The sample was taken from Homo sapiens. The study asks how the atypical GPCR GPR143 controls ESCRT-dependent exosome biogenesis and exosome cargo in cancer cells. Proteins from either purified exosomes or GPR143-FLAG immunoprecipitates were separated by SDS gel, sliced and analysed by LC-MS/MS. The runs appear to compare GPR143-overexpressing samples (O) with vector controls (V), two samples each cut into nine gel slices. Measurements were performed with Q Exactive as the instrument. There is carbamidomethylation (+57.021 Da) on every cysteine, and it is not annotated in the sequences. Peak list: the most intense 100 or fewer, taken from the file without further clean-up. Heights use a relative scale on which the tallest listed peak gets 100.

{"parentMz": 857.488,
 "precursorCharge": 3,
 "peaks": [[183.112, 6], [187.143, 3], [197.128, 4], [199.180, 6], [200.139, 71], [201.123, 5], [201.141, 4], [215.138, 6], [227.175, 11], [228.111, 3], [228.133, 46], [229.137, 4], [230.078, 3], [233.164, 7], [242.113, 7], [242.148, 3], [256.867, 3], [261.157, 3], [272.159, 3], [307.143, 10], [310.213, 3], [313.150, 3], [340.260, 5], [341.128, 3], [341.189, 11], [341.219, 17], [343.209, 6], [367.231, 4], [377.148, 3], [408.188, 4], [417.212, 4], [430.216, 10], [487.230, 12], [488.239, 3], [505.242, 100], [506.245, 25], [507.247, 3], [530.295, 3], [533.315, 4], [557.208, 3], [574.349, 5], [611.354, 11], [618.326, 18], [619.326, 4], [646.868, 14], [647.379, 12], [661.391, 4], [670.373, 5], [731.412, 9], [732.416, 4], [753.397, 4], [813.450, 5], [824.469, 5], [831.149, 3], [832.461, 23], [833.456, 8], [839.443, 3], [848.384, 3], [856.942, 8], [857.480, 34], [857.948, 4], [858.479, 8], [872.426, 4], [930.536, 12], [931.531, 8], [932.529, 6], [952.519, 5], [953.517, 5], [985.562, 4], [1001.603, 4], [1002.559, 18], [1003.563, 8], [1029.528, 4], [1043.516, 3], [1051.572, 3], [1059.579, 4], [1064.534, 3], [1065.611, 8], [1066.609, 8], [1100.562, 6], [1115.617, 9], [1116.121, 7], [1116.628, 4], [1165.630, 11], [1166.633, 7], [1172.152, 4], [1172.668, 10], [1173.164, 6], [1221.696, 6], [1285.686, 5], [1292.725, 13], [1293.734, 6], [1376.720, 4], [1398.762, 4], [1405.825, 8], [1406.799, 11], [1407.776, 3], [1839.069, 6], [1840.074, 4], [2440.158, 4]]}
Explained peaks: 307.143 (y2), 408.188 (y3), 505.242 (y4), 618.326 (y5), 731.412 (y6), 832.461 (y7), 1002.559 (y9), 1165.630 (y10), 1406.799 (y13), 985.562 (y18++), 1115.617 (y20++), 1172.152 (y21++), 228.133 (b2), 341.219 (b3), 1051.572 (b9), 1221.696 (b11), 611.354 (b11++), 1292.725 (b12), 646.868 (b12++), 1405.825 (b13), 813.450 (b15++), 487.230 (y4-H2O), 670.373 (b6-H2O), 200.139 (a2), 857.480 (precursor+++), 183.112 (int(SL-H2O)), 187.143 (int(IT-CO)), 197.128 (int(IT-H2O)), 199.180 (int(II-CO)), 201.123 (int(SL)), 215.138 (int(IT)), 227.175 (int(II)), 242.148 (int(LGA)), 272.159 (int(GIT)), 340.260 (int(IIL)), 201.141 (a2 13C), 229.137 (b2 13C), 488.239 (y4-H2O 13C), 506.245 (y4 13C), 507.247 (y4 13C2), 619.326 (y5 13C), 647.379 (b12++ 13C), 732.416 (y6 13C), 833.456 (y7 13C), 1003.563 (y9 13C), 1116.121 (y20++ 13C), 1116.628 (y20++ 13C2), 1166.633 (y10 13C), 1172.668 (y21++ 13C), 1173.164 (y21++ 13C2), 1293.734 (b12 13C)
Interpretation: NIILM(ox)SLLHLGALYGITLIPTCK
Chance of being right: 99%
PTMs: oxidation on M5 | Formula: C118H200N28O31S2 | Intensity explained: 72% | From protein: Stearoyl-CoA desaturase (SCD, O00767) | Measured neutral mass: 2569.442 Da